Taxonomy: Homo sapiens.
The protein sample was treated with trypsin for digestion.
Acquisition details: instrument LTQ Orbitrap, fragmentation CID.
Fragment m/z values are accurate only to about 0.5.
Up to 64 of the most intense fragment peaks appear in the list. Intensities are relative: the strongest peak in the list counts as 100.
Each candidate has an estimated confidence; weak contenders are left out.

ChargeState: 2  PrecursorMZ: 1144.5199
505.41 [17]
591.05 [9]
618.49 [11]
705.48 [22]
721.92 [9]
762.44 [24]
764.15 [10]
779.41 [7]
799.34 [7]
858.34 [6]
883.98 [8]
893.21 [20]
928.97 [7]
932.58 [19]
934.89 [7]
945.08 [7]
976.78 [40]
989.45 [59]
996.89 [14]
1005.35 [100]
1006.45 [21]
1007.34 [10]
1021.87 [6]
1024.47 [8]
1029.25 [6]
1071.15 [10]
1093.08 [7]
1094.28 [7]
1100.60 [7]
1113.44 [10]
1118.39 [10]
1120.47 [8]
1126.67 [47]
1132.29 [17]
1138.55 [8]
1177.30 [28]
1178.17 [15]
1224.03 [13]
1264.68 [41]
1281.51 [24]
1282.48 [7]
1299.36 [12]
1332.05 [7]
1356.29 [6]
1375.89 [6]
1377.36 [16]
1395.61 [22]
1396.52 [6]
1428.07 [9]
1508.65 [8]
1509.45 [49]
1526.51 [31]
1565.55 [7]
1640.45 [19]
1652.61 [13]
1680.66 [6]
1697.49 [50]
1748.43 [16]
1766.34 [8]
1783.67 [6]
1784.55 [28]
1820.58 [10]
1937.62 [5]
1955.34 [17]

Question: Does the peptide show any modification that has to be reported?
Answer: No modifications to list.

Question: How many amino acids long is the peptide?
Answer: Its length is 24 residues.

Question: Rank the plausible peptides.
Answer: FMGPASGMNMSGMGGLGSLGDVSK
Confidence in the match: 99%

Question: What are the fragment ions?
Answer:
505.41  y5
591.05  b6
618.49  y6
705.48  y7
762.44  y8
779.41  b8
858.34  y9-NH3
883.98  y19-H2O++
893.21  b9
932.58  y10
976.78  y21++
989.45  y11
1005.35  y22++
1024.47  b10
1071.15  y23++
1120.47  y12
1177.30  y13
1178.17  y13 13C
1264.68  y14
1281.51  b13-H2O
1299.36  b13
1356.29  b14
1395.61  y15
1508.65  b16-H2O
1509.45  y16
1526.51  b16
1565.55  b17-H2O
1640.45  y17
1652.61  b18-H2O
1680.66  y18-NH3
1697.49  y18
1783.67  b19
1784.55  y19
1937.62  b21-H2O